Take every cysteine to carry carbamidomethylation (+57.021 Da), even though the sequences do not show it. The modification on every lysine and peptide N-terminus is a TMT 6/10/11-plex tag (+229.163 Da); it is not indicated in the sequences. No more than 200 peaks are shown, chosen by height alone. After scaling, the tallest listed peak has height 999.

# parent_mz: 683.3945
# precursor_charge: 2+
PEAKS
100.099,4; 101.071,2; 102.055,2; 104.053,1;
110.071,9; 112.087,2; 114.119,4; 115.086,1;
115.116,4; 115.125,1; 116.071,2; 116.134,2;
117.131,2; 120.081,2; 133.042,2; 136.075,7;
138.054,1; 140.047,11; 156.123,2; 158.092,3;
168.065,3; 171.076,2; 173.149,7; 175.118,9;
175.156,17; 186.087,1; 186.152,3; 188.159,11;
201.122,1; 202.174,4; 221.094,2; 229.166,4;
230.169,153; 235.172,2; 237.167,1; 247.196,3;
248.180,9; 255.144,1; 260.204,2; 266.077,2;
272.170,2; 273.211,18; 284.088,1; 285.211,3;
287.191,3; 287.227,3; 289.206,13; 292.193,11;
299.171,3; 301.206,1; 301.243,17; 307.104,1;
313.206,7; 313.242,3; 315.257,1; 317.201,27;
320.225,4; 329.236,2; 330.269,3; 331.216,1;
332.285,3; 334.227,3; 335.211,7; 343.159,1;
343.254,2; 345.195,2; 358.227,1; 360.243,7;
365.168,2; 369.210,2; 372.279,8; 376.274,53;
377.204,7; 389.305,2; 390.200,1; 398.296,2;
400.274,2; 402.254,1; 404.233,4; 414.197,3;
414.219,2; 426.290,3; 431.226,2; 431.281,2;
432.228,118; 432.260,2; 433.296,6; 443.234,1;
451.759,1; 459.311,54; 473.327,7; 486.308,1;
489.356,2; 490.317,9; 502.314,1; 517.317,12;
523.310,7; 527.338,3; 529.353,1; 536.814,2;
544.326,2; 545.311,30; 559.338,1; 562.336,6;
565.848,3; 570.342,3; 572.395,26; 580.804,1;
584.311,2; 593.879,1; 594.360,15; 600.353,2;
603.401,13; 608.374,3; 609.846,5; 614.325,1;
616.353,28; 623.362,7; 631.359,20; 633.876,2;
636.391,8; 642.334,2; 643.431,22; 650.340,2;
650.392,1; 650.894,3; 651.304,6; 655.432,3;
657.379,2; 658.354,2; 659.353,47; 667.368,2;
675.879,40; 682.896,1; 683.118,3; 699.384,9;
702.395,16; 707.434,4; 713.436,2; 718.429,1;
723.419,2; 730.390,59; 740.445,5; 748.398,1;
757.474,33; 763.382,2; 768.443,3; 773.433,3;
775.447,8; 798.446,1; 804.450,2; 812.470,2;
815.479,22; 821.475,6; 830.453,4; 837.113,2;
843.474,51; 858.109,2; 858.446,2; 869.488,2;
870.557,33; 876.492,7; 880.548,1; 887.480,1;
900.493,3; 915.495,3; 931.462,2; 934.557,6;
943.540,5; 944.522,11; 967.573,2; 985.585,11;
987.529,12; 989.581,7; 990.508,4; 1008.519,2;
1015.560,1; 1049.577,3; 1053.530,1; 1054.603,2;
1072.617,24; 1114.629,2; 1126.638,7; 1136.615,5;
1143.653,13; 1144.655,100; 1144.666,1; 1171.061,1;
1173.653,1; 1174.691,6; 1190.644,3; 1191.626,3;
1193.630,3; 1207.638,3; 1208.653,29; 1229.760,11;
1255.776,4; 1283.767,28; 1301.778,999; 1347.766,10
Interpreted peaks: y1 +K = 376.274; y2 +M[Oxidation] = 523.310; y3 +L = 636.391; y4 +A = 707.434; y5 +N = 821.475; y6 +I = 934.557; y7 +D = 1049.577; b1 +S = 317.201; b2 +D = 432.228; b3 +I = 545.311; b4 +N = 659.353; b5 +A = 730.390; b6 +L = 843.474; b7 +M[Oxidation] = 990.508; y2-CH4SO = 459.311; y3-CH4SO = 572.395; y4-CH4SO = 643.431; y5-CH4SO = 757.474; y5-NH3 = 804.450; y6-CH4SO = 870.557; y7-CH4SO = 985.585; b2-H2O = 414.219; a1 = 289.206; a2 = 404.233; a3 = 517.317; a4 = 631.359; a5 = 702.395; a6 = 815.479; immonium M = 104.053; cleaved tag = 230.169
ID: SDINALM[Oxidation]K, probability 99%
Theoretical neutral mass: 1364.7739 Da
Mass error: +0.4 ppm
Matched intensity: 31%
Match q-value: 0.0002
Measured neutral mass: 1364.774 Da
Stretches of unproven order: none

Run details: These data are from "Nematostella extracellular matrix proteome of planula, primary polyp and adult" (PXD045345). Source organism: Nematostella vectensis. Sample conditions: material: decellularized mesoglea (extracellular matrix). The proteins underwent trypsin digestion. Measurements were performed with Q Exactive as the instrument.